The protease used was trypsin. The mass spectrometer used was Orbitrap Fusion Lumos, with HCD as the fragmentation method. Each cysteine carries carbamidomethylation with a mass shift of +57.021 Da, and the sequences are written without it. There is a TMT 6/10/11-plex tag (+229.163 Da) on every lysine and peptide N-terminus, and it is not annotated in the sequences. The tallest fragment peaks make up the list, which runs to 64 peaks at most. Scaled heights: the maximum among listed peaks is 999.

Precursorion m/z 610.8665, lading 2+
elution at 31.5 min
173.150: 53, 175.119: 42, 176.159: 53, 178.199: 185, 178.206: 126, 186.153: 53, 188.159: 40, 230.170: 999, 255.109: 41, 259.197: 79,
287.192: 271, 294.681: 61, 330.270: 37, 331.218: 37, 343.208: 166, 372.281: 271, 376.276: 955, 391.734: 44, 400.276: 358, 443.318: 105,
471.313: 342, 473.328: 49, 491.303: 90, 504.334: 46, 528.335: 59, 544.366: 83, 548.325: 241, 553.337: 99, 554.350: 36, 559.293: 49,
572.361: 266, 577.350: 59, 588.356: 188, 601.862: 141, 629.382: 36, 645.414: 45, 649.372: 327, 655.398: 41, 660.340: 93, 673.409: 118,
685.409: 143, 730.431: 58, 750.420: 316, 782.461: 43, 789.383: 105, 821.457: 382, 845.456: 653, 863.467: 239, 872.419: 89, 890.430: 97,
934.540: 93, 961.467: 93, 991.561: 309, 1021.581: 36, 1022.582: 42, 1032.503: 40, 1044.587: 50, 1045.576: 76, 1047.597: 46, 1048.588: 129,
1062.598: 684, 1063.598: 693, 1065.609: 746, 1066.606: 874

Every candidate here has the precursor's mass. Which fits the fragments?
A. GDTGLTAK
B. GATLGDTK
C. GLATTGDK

C fits best.

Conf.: 0.99
What each peak is:
- 230.170: cleaved tag
- 259.197: a1
- 287.192: b1
- 372.281: a2
- 376.276: y1
- 400.276: b2
- 443.318: a3
- 471.313: b3
- 491.303: y2
- 544.366: a4
- 548.325: y3
- 554.350: b4-H2O
- 572.361: b4
- 601.862: precursor-H2O++
- 645.414: a5
- 649.372: y4
- 655.398: b5-H2O
- 673.409: b5
- 730.431: b6
- 750.420: y5
- 821.457: y6
- 845.456: b7
- 934.540: y7